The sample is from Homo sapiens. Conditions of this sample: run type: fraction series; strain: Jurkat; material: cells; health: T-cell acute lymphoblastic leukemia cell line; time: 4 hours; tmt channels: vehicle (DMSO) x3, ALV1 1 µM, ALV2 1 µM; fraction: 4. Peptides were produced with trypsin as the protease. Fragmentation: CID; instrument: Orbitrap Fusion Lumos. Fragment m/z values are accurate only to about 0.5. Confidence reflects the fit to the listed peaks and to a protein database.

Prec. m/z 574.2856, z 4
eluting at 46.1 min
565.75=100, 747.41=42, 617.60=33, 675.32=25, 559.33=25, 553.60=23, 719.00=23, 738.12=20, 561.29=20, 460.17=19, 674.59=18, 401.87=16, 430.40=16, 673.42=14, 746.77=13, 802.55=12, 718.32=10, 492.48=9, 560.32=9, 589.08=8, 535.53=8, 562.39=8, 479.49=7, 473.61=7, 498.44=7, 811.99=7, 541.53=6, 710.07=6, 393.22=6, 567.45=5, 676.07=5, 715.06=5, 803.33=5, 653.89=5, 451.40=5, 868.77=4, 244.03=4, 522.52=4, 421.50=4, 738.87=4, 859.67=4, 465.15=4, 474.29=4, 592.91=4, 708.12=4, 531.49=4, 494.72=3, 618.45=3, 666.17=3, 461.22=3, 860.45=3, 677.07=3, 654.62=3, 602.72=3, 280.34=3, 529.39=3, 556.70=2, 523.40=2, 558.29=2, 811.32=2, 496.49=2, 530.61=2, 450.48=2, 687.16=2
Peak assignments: 401.87 (b5^2+), 430.40 (b6^2+), 460.17 (b2), 461.22 (b2 isotope), 559.33 (b3), 589.08 (y10^2+), 617.60 (y11^2+), 673.42 (b4), 675.32 (y12^2+), 718.32 (y13^2+), 746.77 (y14^2+), 802.55 (b5 or y15-H2O^2+)
ID: (+229.16)-MVVNEGSDGGQSVYHVHLH
Chance of being right: 99%
Modified residues: a TMT 6/10/11-plex tag on the N-terminus; Elemental formula: C96[13C]4H153N28[15N]O31S; Monoisotopic mass: 2293.1113 Da; Error: +0.9 ppm; Explained intensity: 31%; Protein: Adenosine 5'-monophosphoramidase HINT1 (HINT1, P49773); Protein's organism: Homo sapiens; Measured neutral mass: 2293.113 Da; Residues the ladder does not order: M1-V2, G10-H19